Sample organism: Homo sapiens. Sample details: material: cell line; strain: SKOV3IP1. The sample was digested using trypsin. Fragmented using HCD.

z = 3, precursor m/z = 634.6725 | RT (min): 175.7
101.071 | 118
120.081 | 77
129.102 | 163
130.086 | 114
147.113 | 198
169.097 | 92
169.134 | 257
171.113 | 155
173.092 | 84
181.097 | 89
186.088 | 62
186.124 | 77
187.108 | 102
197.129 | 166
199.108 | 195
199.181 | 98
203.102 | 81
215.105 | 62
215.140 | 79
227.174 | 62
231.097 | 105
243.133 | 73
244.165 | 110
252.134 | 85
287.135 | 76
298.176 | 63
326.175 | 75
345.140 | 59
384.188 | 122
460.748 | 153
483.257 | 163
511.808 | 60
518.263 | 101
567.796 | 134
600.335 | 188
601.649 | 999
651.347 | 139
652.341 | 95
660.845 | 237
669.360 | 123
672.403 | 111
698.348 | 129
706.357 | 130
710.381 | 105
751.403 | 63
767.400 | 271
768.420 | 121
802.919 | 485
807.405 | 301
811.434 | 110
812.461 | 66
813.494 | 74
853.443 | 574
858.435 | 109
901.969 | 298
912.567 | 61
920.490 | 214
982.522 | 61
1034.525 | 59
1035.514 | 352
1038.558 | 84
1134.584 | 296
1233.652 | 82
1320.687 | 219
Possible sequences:
#1 VPTANVSVVDLTC(cam)R(cit)LEK (99%)
Modifications: carbamidomethylation on C13 and citrullination on R14; Formula: C81H140N22O28S; Theoretical neutral mass: 1900.9928 Da; Mass error: +1.5 ppm; Bond coverage: 13 of 16
Identified fragments: 129.102 = y1-H2O, 130.086 = y1-NH3, 147.113 = y1, 169.097 = internal-VS-H2O, 169.134 = a2, 171.113 = internal-PT-CO, 173.092 = internal-TA, 181.097 = internal-PT-H2O, 186.088 = internal-AN, 187.108 = internal-VS, 197.129 = b2, 199.108 = internal-PT, 215.105 = internal-VD, 215.140 = internal-LT, 243.133 = internal-LE, 287.135 = internal-TAN, 298.176 = b3, 384.188 = internal-PTAN, 460.748 = y7++, 483.257 = b5, 518.263 = y8++, 567.796 = y9++, 601.649 = y16+++, 651.347 = b7-H2O, 660.845 = y11++, 669.360 = b7, 706.357 = y5, 710.381 = y12++, 751.403 = b8-NH3, 767.400 = y13++, 768.420 = b8, 802.919 = y14++, 807.405 = y6, 853.443 = y15++, 901.969 = y16++, 920.490 = y7, 982.522 = b10, 1035.514 = y8, 1134.584 = y9, 1233.652 = y10, 1320.687 = y11